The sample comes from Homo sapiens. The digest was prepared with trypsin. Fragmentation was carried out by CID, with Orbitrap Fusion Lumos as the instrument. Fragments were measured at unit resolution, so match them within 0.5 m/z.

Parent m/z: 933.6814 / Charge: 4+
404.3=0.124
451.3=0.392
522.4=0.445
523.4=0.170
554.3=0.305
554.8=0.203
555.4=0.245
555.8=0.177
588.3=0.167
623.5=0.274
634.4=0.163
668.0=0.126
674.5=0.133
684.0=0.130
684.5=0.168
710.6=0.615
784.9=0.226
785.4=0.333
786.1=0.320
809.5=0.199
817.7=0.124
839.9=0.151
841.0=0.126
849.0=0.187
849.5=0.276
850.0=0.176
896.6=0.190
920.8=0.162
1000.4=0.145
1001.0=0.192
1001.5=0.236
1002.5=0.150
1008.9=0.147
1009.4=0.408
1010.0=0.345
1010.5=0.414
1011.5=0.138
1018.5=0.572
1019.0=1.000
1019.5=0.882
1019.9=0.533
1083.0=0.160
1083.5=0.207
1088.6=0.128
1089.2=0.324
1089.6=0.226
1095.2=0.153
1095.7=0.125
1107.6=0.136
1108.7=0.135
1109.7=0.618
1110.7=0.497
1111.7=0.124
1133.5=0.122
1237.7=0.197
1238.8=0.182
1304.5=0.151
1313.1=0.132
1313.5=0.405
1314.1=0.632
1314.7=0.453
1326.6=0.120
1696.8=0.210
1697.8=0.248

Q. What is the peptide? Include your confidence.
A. [TMTpro]-VYELSNVQEDSQPM[Oxidation]C[Carbamidomethyl]YSNC[Carbamidomethyl]PDGQSTAK[TMTpro] - very high, 99%

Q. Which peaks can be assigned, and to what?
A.
404.3 b1
451.3 y1
522.4 y2
523.4 y2 M+1
554.3 y8(2+)
623.5 y3
634.4 y9(2+)
684.0 b9(2+)
710.6 y4
784.9 b11(2+)
809.5 b4
849.0 b12(2+)
896.6 y13(2+) or b5
1010.5 y7 or b6
1018.5 y15(2+)
1089.6 y8-H2O
1107.6 y8
1109.7 b7
1110.7 b7 M+1
1237.7 b8
1238.8 b8 M+1
1313.5 b19(2+)
1696.8 b12
1697.8 b12 M+1